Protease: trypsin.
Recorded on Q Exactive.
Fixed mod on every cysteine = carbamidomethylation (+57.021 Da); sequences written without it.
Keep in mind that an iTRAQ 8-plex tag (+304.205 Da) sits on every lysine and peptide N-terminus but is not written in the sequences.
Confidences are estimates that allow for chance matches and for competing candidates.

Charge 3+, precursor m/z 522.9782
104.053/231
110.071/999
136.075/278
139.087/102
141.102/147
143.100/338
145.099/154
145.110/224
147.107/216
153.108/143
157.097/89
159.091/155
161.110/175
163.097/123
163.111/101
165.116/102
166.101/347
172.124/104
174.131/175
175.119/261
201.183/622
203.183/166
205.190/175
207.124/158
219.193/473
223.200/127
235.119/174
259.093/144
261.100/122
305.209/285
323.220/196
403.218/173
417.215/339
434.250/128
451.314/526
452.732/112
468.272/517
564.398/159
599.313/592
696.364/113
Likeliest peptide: YMPHAVLK
Probability correct: 0.99
PTMs: only the fixed ones
Calculated mass: 1565.9213 Da
Error: -5.5 ppm
Share of listed intensity explained: 43%
Bonds covered: 7 of 7
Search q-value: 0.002
Stretches of unproven order: none
Fragment ions: 451.314 = y1 | 564.398 = y2 | 468.272 = b1 | 599.313 = b2 | 696.364 = b3 | 417.215 = b4++ | 452.732 = b5++ | 104.053 = M immonium | 110.071 = H immonium | 136.075 = Y immonium | 305.209 = cleaved tag